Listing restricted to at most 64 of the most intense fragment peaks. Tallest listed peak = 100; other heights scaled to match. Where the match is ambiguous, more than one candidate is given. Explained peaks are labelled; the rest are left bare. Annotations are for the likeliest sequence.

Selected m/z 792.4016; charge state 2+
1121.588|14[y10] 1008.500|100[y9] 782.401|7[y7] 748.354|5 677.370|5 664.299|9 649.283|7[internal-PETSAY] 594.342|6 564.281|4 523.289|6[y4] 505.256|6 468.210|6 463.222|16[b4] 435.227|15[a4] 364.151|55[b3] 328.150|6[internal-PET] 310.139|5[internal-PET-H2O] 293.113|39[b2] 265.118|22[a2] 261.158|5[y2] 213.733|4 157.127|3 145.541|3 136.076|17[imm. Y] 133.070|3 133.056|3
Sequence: YEAVIPETSAYVNK
Estimated probability: 99%
Mods: none
Chemical formula: C72H110N16O24
Precursor error: +0.5 ppm
Explained intensity: 85%
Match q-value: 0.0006
Protein: Uncharacterized protein CG16817-like (LOC113496536, A0A7E5VTC4)
Position in protein: 60-73
Species: Trichoplusia ni
Measured neutral mass: 1582.789 Da
Cleavage: one end was not made by the enzyme
Residues whose order the peaks leave open: Y1-E2, P6-E7, T8-A10, Y11-V12, N13-K14

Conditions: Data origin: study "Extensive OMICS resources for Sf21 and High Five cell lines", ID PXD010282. Species in the dataset: Spodoptera frugiperda and Trichoplusia ni. Sample conditions: strain: High Five; material: cells; extract: tryptic peptides, high pH reversed-phase prefractionated; method: MaxQuant Andromeda peak list, HCD FTMS. The peptides come from proteins digested with trypsin. The peak lists were processed by MaxQuant, which moves fragments of known charge to their 1+ m/z.